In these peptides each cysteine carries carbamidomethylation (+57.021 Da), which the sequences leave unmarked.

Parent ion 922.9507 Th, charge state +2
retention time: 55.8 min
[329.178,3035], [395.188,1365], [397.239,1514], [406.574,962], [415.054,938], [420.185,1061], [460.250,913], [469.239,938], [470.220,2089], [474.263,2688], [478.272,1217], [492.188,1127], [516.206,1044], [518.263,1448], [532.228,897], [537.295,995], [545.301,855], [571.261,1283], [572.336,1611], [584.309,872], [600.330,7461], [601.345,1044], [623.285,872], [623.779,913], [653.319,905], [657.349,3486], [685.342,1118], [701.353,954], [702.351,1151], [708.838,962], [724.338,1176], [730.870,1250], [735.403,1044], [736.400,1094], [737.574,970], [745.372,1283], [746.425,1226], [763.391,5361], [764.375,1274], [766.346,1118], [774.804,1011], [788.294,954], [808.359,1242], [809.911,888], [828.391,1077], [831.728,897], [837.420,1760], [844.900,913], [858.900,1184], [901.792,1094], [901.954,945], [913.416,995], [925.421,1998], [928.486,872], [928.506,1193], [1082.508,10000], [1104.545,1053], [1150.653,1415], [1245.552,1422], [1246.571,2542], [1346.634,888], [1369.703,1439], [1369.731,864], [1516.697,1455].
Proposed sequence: NITTGLYPFEGDNIYK [very likely, 85%]
Molecular formula: C85H125N19O27 | Calculated monoisotopic mass: 1843.8992 Da | Precursor error: -6.7 ppm | Share of listed intensity explained: 37% | Cleavages seen: 4 of 15 | Observed mass: 1843.887 Da | Order taken from the database: N1-T3, T4-L6, P8-D12, N13-K16
Ion assignments: 537.295: y4, 1082.508: y9, 1245.552: y10, 623.285: y10^2+, 1516.697: y13, 329.178: b3, 600.330: b6, 763.391: b7, 469.239: b5-18, 470.220: b5-17, 745.372: b7-18, 572.336: a6

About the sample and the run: Conditions of this sample: organism: Macaca fascicularis; material: sperm. Protease used: trypsin. What were the spectra measured on? timsTOF Pro.